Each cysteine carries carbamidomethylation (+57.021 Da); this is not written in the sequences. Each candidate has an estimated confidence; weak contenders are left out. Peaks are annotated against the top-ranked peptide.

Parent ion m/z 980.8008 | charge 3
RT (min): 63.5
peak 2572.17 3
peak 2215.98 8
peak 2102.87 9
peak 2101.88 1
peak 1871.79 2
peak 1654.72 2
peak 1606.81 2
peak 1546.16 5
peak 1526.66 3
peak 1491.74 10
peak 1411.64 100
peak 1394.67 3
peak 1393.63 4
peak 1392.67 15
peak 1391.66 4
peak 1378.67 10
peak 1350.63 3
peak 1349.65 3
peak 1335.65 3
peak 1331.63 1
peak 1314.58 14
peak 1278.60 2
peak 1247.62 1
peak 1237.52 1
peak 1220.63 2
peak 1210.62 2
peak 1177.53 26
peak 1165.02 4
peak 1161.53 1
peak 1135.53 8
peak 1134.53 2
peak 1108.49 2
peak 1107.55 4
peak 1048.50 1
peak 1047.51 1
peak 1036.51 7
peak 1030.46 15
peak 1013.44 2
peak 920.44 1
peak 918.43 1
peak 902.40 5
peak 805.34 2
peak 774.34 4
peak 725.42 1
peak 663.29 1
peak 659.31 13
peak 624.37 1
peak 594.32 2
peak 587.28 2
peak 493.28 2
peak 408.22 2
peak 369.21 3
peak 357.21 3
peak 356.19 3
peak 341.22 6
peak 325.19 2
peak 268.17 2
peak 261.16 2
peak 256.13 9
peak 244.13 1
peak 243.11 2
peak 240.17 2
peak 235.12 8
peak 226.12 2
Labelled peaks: 659.31 y5 | 774.34 y6 +D | 902.40 y7 +Q | 1030.46 y8 +Q | 1177.53 y9 +F | 1314.58 y10 +H | 1411.64 y11 +P | 1526.66 y12 +D | 1654.72 y13 +Q | 2102.87 y17 | 2215.98 y18 +L | 1108.49 y18 2+ | 1165.02 y19 2+ +L | 2572.17 y22 +GSV | 256.13 b3 +TPG | 369.21 b4 +I | 725.42 b8 | 1013.44 y8-NH3 | 1393.63 y11-H2O | 408.22 b5-H2O | 594.32 b7-H2O | 341.22 a4 | 226.12 internal GSV-H2O | 235.12 internal PH | 244.13 internal GSV | 268.17 internal PGI | 325.19 internal PGIG | 357.21 internal IGSV
Suggested sequence: TPGIGSVLLTESMQDPHFQQDSYAYR
Assignment confidence: secure, 99%
Modified residues: none
Elemental formula: C129H194N34O43S
Calculated mass: 2939.3760 Da
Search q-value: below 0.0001
Residues whose order the peaks leave open: T1-G3, G5-V7, T10-M13, S22-R26

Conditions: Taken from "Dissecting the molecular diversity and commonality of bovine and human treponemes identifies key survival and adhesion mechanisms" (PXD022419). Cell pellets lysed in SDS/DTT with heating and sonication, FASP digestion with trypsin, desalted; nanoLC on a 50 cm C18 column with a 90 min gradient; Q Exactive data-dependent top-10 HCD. Conditions of this sample: organism: Treponema phagedenis; material: cell pellet. Protease used: trypsin. Note that the instrument was Q Exactive.